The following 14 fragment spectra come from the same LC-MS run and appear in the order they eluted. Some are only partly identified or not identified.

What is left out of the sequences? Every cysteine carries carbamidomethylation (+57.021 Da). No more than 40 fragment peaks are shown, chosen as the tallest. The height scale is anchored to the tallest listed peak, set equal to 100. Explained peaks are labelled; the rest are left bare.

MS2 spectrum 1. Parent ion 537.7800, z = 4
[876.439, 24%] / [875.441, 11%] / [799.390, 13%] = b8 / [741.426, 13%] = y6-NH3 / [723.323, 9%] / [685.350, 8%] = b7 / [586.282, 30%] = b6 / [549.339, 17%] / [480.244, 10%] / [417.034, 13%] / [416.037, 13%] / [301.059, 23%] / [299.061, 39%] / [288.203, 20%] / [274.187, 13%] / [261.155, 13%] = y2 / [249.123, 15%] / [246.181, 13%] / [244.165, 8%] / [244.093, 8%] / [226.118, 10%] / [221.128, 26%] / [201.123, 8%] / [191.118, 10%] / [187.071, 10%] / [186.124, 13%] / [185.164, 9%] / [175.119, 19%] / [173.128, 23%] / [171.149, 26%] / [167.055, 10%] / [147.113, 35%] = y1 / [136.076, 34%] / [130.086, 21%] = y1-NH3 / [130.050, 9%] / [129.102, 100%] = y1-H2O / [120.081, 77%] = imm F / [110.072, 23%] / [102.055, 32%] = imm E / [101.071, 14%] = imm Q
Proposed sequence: KAAAEDVNVTFEDQQKINK
P(correct): 90%
Backbone bonds with an ion: 5 of 18
Protein match: Prefoldin subunit 4 (PFDN4, Q9NQP4)
Location: 7-25

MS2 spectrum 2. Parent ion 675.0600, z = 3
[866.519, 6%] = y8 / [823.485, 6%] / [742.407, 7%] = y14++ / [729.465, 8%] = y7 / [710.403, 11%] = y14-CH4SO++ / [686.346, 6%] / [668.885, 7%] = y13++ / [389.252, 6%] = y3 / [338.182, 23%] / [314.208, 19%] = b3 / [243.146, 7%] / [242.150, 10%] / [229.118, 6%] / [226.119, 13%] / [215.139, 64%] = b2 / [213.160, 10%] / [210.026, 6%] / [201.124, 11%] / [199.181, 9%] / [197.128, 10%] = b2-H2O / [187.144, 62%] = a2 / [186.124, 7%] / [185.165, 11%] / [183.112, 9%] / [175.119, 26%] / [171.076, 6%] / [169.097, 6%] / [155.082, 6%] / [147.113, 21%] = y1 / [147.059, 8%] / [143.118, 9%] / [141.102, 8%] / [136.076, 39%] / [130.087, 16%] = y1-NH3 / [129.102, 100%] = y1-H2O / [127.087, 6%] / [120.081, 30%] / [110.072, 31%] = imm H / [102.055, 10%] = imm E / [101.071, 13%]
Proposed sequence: TLVLLM[Oxidation]GKEGVHGGLINKK
P(correct): 90%
Backbone bonds with an ion: 8 of 18
Protein match: Profilin-1 (PFN1, P07737)
Location: 109-127

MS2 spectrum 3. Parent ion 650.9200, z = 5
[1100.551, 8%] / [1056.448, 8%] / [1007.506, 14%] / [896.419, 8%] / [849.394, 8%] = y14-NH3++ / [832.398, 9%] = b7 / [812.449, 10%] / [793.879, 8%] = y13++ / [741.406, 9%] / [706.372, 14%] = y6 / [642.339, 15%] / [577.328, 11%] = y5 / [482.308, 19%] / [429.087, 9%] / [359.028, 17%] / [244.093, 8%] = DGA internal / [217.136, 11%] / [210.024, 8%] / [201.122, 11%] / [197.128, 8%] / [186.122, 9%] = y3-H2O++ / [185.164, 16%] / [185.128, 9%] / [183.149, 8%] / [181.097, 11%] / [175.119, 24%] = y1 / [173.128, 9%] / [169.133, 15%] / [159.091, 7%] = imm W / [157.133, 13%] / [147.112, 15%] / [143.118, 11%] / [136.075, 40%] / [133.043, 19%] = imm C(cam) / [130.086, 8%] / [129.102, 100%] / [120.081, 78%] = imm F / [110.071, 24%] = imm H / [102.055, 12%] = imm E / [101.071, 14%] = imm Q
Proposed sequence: KTQTVCNFTDGALVQHQEWDGKESTITR picked at isotope +1
P(correct): 60%
Competing matches: anything else [40%]

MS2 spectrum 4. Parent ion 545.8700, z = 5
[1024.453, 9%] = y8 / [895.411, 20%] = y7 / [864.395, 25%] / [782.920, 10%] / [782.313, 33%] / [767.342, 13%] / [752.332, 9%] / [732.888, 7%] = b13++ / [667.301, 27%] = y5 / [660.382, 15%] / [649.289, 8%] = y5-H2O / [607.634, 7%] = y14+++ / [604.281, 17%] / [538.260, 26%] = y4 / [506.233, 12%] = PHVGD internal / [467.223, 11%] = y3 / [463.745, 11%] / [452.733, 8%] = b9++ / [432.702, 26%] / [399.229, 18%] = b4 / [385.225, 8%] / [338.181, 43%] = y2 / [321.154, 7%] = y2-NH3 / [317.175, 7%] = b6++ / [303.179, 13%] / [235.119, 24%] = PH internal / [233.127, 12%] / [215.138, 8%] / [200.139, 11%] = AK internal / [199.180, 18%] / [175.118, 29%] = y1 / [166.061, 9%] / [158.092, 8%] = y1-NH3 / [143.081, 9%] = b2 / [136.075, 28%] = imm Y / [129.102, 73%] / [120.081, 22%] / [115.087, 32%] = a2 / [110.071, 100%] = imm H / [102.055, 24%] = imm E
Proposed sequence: AAKQPHVGDYRQLVHELDEAEYR picked at isotope +1
P(correct): 50%
Competing matches: AAKQPHVGDYRQ[Deamidated]LVHELDEAEYR [40%]
Protein match: Proteasome activator complex subunit 1 (PSME1, Q06323)
Location: 188-210

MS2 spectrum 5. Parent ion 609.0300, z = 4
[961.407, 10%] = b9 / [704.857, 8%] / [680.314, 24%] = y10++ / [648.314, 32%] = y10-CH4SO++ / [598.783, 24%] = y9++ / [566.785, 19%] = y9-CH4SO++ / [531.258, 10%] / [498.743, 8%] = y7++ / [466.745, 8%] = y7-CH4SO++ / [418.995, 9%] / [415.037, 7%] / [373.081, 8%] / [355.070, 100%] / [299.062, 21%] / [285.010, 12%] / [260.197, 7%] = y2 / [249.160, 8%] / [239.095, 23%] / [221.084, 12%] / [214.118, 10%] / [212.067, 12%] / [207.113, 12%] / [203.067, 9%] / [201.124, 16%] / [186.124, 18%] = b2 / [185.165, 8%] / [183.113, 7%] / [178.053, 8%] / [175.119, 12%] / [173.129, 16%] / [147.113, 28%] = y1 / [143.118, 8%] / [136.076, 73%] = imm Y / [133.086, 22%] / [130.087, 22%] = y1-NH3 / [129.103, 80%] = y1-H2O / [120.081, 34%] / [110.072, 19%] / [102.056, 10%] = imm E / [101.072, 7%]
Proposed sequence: GKEESLDSDLYAELRCM[Oxidation]CIK
P(correct): 90%
Backbone bonds with an ion: 7 of 19
Protein match: Platelet basic protein (PPBP, P02775)
Location: 48-67

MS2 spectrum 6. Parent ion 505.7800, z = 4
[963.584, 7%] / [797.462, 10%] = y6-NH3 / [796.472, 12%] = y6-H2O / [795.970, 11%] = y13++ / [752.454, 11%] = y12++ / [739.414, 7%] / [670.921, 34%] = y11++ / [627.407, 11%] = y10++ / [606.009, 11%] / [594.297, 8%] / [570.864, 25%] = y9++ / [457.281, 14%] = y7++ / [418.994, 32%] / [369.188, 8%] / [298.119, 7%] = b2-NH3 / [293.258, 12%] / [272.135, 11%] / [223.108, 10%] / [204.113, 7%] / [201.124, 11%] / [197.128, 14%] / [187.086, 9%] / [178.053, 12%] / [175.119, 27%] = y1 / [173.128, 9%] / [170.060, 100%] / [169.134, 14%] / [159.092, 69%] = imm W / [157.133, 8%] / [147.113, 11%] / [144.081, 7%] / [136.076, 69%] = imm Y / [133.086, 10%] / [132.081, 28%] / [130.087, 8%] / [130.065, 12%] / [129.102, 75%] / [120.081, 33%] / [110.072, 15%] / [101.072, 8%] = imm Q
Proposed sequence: WQN[Deamidated]SYSIKVVLQELRR
P(correct): 75%
Competing matches: WQ[Deamidated]NSYSIKVVLQELRR [10%]; anything else [15%]
The site of the modification is ambiguous.

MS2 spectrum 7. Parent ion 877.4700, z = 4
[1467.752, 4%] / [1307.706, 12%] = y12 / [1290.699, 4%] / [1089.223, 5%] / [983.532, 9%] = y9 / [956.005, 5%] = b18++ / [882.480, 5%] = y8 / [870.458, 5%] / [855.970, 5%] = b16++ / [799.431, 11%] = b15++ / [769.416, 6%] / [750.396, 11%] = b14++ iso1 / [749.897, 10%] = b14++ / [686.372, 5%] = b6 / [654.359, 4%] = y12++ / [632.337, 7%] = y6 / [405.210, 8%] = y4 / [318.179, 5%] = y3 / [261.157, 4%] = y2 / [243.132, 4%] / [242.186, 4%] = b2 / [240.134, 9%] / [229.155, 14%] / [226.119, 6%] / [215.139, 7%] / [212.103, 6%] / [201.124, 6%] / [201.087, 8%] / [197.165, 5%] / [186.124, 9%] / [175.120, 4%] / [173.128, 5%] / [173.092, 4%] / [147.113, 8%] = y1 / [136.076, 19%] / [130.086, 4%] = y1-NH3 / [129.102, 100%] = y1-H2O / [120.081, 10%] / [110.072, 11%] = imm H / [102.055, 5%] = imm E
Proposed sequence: KLELSDNRVSGGLEVLAEKCPNLTHLNLSGNK picked at isotope +1
P(correct): 90%
Backbone bonds with an ion: 14 of 31
Protein match: Acidic leucine-rich nuclear phosphoprotein 32 family member A (ANP32A, P39687)
Location: 68-99

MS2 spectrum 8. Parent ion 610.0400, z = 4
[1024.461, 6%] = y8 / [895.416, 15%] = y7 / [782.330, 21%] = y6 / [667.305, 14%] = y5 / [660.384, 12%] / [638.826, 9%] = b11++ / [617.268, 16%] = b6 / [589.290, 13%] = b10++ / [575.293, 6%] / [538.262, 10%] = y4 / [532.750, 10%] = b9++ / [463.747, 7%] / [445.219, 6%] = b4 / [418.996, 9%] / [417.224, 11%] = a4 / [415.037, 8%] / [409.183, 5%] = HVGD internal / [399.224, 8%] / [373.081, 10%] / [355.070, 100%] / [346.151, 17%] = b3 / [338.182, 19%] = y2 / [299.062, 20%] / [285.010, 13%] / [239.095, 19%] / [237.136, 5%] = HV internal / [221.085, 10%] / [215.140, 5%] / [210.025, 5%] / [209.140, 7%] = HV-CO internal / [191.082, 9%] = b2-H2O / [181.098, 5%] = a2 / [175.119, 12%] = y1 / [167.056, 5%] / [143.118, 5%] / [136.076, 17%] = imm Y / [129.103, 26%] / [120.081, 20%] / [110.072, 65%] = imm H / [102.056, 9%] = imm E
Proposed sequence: [Gln->pyro-Glu]-QPHVGDYRQLVHELDEAEYR
P(correct): 90%
Backbone bonds with an ion: 13 of 19
Protein match: Proteasome activator complex subunit 1 (PSME1, Q06323)
Location: 191-210

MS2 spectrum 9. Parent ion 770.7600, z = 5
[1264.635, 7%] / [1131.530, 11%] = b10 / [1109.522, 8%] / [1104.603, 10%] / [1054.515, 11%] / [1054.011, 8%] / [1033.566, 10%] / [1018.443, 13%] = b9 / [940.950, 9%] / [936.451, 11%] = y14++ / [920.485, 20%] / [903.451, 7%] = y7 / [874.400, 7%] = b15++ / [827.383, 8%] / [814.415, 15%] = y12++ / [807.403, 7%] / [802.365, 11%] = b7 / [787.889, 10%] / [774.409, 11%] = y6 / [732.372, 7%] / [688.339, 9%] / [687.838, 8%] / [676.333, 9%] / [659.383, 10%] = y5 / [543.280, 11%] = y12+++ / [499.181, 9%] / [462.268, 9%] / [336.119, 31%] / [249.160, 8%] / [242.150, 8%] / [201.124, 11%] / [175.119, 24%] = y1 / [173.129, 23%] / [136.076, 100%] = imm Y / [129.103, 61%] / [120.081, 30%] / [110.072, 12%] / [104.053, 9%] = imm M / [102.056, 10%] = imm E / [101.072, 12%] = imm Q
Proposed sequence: SDQSRLDSELKNMQDMVEDYRNKYEDEINKR picked at isotope +1
P(correct): 50%
Competing matches: SDQSRLDSELKN[Deamidated]MQDMVEDYRNKYEDEINKR [25%]; SDQSRLDSELKNMQ[Deamidated]DMVEDYRNKYEDEINKR [10%]; anything else [15%]
Protein match: Keratin, type II cytoskeletal 1 (KRT1, P04264)
Location: 247-277

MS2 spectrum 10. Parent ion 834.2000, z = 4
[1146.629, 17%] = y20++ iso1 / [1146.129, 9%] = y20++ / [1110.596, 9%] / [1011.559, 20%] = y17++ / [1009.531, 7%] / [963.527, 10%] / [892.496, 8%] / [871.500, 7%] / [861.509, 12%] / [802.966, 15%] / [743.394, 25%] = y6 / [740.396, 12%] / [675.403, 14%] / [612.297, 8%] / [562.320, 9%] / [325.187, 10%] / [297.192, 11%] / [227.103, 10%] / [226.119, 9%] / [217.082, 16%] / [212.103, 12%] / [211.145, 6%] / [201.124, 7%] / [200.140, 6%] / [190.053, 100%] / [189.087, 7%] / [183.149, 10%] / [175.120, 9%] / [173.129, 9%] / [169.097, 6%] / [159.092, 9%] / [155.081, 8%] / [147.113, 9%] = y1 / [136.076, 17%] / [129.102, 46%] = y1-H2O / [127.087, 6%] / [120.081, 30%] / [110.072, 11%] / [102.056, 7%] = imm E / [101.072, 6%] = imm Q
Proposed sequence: [Carbamyl]-M[Oxidation]IPGGLSEAKPATPEIQEIVDKVKPQLEEK
P(correct): 60%
Competing matches: anything else [40%]

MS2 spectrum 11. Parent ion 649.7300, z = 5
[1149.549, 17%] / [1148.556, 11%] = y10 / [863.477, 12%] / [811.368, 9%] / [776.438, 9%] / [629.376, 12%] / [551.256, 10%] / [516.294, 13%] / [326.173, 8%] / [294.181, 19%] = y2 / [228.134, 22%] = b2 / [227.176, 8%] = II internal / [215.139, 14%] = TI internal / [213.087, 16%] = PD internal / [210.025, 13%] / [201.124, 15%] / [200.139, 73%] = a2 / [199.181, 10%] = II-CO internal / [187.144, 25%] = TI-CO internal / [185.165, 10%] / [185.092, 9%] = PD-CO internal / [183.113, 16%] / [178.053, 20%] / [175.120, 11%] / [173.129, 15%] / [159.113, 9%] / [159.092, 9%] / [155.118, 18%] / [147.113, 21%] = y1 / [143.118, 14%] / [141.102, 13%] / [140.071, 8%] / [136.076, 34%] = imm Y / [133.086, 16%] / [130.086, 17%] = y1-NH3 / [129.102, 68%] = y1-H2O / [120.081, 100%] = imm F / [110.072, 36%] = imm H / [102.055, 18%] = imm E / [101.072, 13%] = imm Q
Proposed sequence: NIETIIN[Deamidated]TFHQYSVKLGHPDTLNQGEFK
P(correct): 20%
Competing matches: NIETIINTFHQYSVKLGHPDTLN[Deamidated]QGEFK [15%]; NIETIINTFHQ[Deamidated]YSVKLGHPDTLNQGEFK [15%]; NIETIINTFHQYSVKLGHPDTLNQ[Deamidated]GEFK [10%]; anything else [40%]
The site of the modification is ambiguous.

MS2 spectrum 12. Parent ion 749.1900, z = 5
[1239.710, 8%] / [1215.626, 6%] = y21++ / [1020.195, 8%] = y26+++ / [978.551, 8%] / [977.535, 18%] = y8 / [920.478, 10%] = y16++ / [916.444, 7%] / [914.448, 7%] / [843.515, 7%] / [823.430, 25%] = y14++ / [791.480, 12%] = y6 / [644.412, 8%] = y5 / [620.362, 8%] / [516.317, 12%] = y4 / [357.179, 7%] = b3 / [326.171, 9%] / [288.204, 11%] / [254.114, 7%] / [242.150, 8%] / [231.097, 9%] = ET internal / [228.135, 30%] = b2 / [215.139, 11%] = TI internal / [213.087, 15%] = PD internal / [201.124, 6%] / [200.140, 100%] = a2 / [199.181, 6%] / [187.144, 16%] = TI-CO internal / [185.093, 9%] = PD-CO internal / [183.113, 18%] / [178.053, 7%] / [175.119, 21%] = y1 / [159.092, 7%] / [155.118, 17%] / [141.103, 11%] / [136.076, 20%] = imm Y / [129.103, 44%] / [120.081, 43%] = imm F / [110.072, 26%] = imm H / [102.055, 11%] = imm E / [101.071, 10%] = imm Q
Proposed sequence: NIETIIN[Deamidated]TFHQYSVKLGHPDTLNQGEFKELVR
P(correct): 50%
Competing matches: NIETIINTFHQ[Deamidated]YSVKLGHPDTLNQGEFKELVR [35%]; NIETIINTFHQYSVKLGHPDTLNQGEFKELVR picked at isotope +1 [5%]
Protein match: Protein S100-A9 (S100A9, P06702)
Location: 11-42

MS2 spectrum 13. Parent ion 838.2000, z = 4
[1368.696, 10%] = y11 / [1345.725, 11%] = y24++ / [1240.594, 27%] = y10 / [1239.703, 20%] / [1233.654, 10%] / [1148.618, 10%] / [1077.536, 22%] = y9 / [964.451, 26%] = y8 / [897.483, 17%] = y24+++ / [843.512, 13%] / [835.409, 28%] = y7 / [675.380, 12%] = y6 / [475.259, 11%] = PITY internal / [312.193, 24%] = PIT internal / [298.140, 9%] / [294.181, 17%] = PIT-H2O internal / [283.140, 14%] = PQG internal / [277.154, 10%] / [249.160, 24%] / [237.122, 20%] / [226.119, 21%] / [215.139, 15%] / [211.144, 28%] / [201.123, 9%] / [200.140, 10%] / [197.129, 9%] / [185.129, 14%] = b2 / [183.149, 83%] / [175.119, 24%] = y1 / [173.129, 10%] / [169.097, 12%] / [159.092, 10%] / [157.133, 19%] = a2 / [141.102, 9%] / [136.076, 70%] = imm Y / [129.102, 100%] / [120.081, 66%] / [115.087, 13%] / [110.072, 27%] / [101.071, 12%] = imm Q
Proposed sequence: LAPITYPQGLALAKEIDSVKYLECSALTQR picked at isotope +1
P(correct): 70%
Competing matches: LAPITYPQ[Deamidated]GLALAKEIDSVKYLECSALTQR [20%]
Either deamidation, or the instrument picked a heavier isotope.
Protein match: Ras-related C3 botulinum toxin substrate 2 (RAC2, P15153)
Location: 134-163

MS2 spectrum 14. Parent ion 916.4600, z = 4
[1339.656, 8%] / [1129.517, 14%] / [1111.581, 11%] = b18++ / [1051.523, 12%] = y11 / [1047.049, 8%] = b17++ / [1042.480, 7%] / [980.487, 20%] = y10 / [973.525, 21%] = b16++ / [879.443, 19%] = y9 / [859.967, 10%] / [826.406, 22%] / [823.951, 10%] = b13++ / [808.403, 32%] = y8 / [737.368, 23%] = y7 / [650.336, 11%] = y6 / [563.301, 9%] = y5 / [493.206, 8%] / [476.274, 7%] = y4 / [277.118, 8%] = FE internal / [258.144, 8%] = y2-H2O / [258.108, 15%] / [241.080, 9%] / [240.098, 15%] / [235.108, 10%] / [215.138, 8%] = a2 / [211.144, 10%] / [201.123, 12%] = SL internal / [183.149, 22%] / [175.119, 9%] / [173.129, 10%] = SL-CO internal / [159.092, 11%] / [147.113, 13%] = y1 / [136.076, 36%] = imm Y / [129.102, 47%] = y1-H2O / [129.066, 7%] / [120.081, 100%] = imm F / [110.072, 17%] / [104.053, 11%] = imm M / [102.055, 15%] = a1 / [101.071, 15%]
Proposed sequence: EIVRDIKEKLCYVALDFENEM[Oxidation]ATAASSSSLEK
P(correct): 90%
Backbone bonds with an ion: 13 of 31

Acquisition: Taxonomy: Homo sapiens. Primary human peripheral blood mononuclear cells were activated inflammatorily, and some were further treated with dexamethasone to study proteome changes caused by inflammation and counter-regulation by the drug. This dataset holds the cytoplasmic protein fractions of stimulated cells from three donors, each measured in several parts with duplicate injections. Cytoplasmic protein fraction of PBMCs, tryptic digestion, shotgun LC-MS/MS on a Q Exactive. Conditions of this sample: material: peripheral blood mononuclear cells; treatment: inflammatory stimulation; extract: cytoplasmic protein fraction; method: Q Exactive, shotgun LC-MS/MS. Enzyme used for proteolysis: trypsin. Fragmentation mode: HCD.